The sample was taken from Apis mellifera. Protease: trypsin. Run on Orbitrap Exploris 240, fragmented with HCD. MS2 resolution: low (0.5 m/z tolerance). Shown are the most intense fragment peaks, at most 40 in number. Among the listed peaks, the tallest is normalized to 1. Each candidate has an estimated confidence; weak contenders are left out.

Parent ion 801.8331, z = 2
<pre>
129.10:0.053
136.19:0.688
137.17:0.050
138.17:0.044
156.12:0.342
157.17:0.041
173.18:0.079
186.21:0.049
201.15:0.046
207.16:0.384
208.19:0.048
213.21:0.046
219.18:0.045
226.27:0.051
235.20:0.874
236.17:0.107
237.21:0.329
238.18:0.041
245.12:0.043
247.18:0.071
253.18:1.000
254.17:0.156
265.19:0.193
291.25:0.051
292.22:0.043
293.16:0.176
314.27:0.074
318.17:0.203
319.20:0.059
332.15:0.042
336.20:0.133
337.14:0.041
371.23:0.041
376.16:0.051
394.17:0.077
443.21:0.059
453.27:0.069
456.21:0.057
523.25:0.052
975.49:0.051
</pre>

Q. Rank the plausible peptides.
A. YATYEYEDDTVPH (confidence 0.99)

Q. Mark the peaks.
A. y1 (156.12); y2 (253.18); y4 (453.27); y8 (975.49); b3 (336.20); b3-18 (318.17); a2 (207.16); b2 or y2-18 (235.20)

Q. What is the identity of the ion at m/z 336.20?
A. Peak m/z 336.20 -> b3: the first 3 residues (YAT), charge 1+.

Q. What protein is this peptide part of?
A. KH domain-containing, RNA-binding, signal transduction-associated protein 2 isoform X1 (408710, A0A7M7R558), residues 340 to 352.

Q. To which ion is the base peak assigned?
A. The ion y2 gives the peak at m/z 253.18; it corresponds to the last 2 residues (PH), charge 1+.

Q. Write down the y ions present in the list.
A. y1, y2, y4 and y8.